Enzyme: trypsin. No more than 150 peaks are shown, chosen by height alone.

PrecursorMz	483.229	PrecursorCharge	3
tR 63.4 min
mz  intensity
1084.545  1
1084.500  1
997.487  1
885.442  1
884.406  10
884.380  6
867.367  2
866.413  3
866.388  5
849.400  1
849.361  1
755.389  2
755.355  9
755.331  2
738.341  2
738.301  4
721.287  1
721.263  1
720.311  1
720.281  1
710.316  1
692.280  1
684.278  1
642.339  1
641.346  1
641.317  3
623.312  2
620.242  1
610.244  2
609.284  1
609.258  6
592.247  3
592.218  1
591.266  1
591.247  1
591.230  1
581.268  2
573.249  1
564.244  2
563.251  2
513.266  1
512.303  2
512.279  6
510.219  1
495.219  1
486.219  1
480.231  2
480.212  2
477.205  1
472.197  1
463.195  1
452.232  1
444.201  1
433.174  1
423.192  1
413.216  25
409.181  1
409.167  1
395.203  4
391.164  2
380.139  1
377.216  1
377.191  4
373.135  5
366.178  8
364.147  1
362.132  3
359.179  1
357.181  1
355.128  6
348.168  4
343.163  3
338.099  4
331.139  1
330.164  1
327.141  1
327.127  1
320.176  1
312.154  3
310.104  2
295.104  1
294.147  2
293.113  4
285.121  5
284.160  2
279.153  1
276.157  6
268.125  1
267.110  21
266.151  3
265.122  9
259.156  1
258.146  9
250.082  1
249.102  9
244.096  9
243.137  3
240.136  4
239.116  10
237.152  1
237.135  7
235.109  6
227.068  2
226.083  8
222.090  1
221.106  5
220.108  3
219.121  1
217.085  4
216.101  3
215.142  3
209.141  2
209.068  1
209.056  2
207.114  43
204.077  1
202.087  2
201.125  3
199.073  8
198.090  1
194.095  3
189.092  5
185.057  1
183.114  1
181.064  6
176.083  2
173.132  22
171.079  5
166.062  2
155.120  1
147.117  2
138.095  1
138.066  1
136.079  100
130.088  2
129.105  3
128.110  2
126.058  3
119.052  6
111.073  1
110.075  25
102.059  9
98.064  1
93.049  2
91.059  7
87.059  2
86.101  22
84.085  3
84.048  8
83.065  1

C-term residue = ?
That is lysine (K).

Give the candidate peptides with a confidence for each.
AYESIENEVHEK (near certain)

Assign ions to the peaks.
136.079 Y immonium, 207.114 y_3(2+), 413.216 y_3, 884.406 y_7, 755.355 y_6, 258.146 y_2-18, 366.178 int. EVH, 235.109 b_2, 276.157 y_2, 512.279 y_4, 373.135 int. ENE, 866.388 y_7-18, 348.168 int. EVH-18, 395.203 y_3-18, 641.317 y_5, 343.163 int. NEV, 312.154 int. ESI-18, 623.312 y_5-18, 867.367 y_7-17, 738.341 y_6-17, 130.088 y_1-17, 495.219 int. EVHE, 364.147 b_3, 486.219 int. IENE, 1084.545 y_9, 433.174 b_4-18, 997.487 y_8, 330.164 int. ESI

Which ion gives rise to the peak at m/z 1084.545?
The peak at m/z 1084.545 belongs to y_9, i.e. the last 9 residues (SIENEVHEK), charge 1+.

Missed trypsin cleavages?
There are none.